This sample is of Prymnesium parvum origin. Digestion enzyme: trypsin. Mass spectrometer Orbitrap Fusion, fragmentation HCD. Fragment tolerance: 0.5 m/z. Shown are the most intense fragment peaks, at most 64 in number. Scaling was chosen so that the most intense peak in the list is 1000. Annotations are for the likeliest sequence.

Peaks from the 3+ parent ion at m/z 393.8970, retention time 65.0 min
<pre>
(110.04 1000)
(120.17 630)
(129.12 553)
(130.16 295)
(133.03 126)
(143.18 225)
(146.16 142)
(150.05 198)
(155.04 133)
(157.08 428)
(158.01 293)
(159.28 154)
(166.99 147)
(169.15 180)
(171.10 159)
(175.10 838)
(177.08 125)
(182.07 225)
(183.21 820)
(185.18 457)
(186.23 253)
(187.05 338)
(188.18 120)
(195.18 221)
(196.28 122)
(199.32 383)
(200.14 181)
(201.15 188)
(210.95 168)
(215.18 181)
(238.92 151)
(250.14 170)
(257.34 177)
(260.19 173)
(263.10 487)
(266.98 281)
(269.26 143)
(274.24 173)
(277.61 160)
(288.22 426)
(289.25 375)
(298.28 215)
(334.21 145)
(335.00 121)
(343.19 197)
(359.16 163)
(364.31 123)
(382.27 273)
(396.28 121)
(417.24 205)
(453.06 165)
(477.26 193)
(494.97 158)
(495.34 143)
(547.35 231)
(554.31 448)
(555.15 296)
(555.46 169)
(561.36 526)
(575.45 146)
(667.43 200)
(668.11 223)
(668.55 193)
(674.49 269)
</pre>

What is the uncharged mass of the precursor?
That works out to 1178.669 Da: (m/z − 1.00728) × 3.

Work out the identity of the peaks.
imm H (110.04); y1-18 (157.08); y1 (175.10); b5^2+ (257.34); y2 (288.22); y5^2+ (334.21); y3 (417.24); y4 (554.31); y5 (667.43)

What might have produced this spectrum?
QVATLLHELR
How sure: secure